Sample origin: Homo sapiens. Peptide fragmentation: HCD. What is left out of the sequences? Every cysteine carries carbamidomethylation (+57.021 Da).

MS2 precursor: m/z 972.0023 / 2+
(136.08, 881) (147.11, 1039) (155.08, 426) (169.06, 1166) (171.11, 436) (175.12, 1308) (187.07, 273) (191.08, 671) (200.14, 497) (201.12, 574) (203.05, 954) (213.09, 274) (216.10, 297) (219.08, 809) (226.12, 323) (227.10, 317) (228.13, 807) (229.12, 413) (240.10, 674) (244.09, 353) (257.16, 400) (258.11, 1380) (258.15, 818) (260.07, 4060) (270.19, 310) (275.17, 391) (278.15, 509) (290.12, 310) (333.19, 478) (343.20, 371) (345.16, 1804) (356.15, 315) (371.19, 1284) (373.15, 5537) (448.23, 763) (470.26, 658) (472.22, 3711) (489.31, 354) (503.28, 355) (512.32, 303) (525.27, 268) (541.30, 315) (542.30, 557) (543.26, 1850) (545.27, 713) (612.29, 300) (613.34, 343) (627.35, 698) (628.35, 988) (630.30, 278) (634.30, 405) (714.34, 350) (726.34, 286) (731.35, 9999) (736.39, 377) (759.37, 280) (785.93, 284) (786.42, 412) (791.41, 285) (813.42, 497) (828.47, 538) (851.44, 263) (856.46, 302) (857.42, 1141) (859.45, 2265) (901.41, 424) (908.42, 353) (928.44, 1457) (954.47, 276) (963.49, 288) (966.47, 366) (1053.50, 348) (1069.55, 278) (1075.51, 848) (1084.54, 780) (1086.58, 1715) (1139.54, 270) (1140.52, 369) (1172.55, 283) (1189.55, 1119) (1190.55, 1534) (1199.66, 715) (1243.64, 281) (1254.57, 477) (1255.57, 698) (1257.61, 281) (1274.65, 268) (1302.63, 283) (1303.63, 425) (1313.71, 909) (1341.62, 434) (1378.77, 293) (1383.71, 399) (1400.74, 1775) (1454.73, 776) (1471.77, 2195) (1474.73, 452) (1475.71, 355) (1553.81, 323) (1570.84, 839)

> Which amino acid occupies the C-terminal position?
It is arginine (R).

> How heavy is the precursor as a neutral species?
Multiplying (m/z − 1.00728) by 2 gives a neutral mass of 1941.990 Da.

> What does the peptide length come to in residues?
Its length is 17 residues.

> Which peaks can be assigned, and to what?
mz,ion
175.12,y1 +R
448.23,y3 +CL
634.30,y5 +GE
731.35,y6 +P
859.45,y7 +K
1086.58,y9 +NL
1199.66,y10 +L
1313.71,y11 +N
1400.74,y12 +S
1471.77,y13 +A
736.39,y13++
1570.84,y14 +V
785.93,y14++
203.05,b1 +(ac)-C
260.07,b2 +G
373.15,b3 +L
472.22,b4 +V
543.26,b5 +A
630.30,b6 +S
857.42,b8 +NL
1084.54,b10 +NL
1069.55,y9-NH3
1383.71,y12-NH3
1553.81,y14-NH3
345.16,a3
963.49,precursor-NH3++
155.08,PG internal
169.06,GE-H2O internal
171.11,GL internal
187.07,GE internal
200.14,NL-CO internal
228.13,NL internal
258.15,VAS internal
786.42,y14++ isotope

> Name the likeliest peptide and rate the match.
* (ac)-CGLVASNLNLKPGECLR, confident

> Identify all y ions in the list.
y1, y3, y5, y6, y7, y9, y10, y11, y12, y13 and y14.

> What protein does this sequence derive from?
Galectin-1 (LGALS1, P09382), residues 3 to 19.

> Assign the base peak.
The peak at m/z 731.35 belongs to y6, i.e. the last 6 residues (PGECLR), charge 1+.

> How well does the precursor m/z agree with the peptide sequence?
With a calculated m/z of 971.9955, the error comes to +7.0 ppm.